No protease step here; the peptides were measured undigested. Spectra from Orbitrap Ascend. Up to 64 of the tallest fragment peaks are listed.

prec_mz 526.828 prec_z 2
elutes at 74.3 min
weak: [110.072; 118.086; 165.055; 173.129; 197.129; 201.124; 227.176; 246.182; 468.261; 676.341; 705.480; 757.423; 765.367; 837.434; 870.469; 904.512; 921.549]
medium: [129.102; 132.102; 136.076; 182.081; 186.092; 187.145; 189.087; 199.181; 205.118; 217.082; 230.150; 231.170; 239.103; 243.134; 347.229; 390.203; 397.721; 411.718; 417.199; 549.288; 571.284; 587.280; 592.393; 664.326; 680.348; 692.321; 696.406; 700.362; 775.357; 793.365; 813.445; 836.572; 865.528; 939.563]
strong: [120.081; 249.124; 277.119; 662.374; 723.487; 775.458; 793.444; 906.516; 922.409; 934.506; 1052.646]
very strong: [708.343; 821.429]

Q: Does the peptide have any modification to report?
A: The answer is no.

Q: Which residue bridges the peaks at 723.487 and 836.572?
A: Here the gap is 113.085, a match for leucine or isoleucine (L/I) with its residue mass of 113.084.

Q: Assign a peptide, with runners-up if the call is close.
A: SELPRIPKI, 99%

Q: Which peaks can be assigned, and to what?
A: 132.102 -> y(1) | 723.487 -> y(6) | 836.572 -> y(7) | 217.082 -> b(2) | 696.406 -> b(6) | 921.549 -> b(8) | 189.087 -> a(2) | 1052.646 -> parent
Probably co-isolated: FEIISDTKV [z=2] - 118.086 -> y(1) | 246.182 -> y(2) | 277.119 -> b(2) | 347.229 -> y(3) | 390.203 -> b(3) | 549.288 -> y(5) | 662.374 -> y(6) | 775.458 -> y(7)